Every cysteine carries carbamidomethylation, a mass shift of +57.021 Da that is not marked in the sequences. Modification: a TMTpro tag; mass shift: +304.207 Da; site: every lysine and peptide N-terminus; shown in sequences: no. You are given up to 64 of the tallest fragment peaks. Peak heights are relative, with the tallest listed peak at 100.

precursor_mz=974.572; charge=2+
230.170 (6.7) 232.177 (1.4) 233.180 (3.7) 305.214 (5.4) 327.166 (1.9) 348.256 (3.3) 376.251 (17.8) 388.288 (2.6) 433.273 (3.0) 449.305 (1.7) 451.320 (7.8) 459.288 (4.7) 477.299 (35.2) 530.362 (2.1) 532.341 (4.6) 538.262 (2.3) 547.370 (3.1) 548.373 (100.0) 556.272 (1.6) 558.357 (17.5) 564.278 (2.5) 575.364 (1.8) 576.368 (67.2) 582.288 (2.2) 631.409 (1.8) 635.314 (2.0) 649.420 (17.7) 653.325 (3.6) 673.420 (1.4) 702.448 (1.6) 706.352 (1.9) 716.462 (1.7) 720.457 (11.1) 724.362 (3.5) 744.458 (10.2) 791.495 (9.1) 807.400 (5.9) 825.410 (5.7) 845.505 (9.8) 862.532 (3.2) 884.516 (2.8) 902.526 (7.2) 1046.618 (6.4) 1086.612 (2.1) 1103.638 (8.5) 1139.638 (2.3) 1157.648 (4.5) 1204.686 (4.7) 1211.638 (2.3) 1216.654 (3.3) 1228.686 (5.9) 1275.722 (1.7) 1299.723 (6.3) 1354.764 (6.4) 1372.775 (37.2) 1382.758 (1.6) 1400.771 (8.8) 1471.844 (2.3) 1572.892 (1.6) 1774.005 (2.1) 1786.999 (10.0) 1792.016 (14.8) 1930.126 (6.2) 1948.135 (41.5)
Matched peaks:
tag ion	305.21
int. PATG	327.17
a1	348.26
b1	376.25
a2	449.31
y1	451.32
b2-H2O	459.29
b2	477.30
y2-H2O	530.36
y2	548.37
b3-H2O	558.36
b3	576.37
y3-H2O	631.41
y3	649.42
b4	673.42
y4-H2O	702.45
a5	716.46
y4	720.46
b5	744.46
y5	791.50
b6	845.51
y6	862.53
b7-H2O	884.52
b7	902.53
y8	1046.62
b9	1086.61
y9	1103.64
b10-H2O	1139.64
b10	1157.65
y10	1204.69
b11	1228.69
y11	1275.72
b12	1299.72
y12-H2O	1354.76
y12	1372.78
b13-H2O	1382.76
b13	1400.77
y13	1471.84
y14	1572.89
p	1948.14
Candidate sequences:
- ATVPATGPSAAATPK (confident)
Modified residues: only the fixed ones; Explained intensity: 83%; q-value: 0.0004; Protein: Microtubule-associated protein (MAP4, A0A9F5IVT9); Residues: 2186-2200; Species: Python bivittatus; Measured neutral mass: 1947.129 Da; Residues the ladder does not order: P8-S9

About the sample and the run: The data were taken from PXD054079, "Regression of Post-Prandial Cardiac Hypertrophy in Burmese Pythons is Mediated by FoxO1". Sample from Python bivittatus. Sample details: material: heart ventricle tissue; mixed: pooled feeding timepoints (TMT multiplex). Proteins were digested with trypsin. These spectra were measured on Q Exactive HF-X. These are deconvoluted peaks, so an ion of higher charge, the precursor included, can appear at its 1+ m/z.